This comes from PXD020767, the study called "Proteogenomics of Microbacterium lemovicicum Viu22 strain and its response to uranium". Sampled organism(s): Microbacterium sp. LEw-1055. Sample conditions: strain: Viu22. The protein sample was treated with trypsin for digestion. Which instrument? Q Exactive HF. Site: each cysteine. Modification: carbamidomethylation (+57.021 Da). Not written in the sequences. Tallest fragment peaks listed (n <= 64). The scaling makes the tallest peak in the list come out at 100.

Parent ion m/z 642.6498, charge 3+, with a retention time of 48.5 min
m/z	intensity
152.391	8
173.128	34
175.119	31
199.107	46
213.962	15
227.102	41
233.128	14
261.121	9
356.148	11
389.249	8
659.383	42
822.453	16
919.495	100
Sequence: LSPEEAENHPYGNVITR (0.90)
Modified residues: none; Theoretical neutral mass: 1924.9279 Da; Precursor mass error: -0.2 ppm; Cleavages seen: 5 of 16; Observed mass: 1924.928 Da; Order not fixed by the main ion series: L1-H9, G12-V14, I15-T16
Identified fragments:
152.391	8	?
173.128	34	a2
175.119	31	y1
199.107	46	PE-CO internal
213.962	15	?
227.102	41	PE internal
233.128	14	PY-CO internal
261.121	9	PY internal
356.148	11	PEE internal
389.249	8	y3
659.383	42	y6
822.453	16	y7
919.495	100	y8